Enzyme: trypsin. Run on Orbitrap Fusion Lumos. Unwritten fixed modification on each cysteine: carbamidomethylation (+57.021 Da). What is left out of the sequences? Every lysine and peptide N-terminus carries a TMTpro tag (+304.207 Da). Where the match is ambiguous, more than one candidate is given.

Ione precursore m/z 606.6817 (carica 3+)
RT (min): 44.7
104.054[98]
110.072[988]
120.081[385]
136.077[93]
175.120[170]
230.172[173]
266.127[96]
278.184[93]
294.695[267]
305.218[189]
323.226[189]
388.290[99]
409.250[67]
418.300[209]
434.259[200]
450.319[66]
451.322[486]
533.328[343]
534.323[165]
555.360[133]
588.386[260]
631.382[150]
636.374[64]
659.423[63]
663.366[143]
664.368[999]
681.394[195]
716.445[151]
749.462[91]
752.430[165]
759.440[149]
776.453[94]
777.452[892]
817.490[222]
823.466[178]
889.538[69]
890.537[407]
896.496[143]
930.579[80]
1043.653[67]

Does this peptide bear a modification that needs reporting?
No reportable modification.

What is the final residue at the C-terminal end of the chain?
Arginine, R.

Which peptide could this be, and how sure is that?
ATGFAAVHQLLTER
Probability: 0.99

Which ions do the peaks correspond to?
ion	m/z
y1	175.120
y5	631.382
y6	759.440
y7	896.496
b3	534.323
b4	681.394
b5	752.430
b6	823.466
H immonium	110.072
F immonium	120.081
whole tag	305.218
Apparently also in the isolation window: EVMILITGAHK [z=3] - y1 451.322, b2 533.328, y2 588.386, y3 659.423, b3 664.368, y4 716.445, b4 777.452, y5 817.490, b5 890.537, y6 930.579, y7 1043.653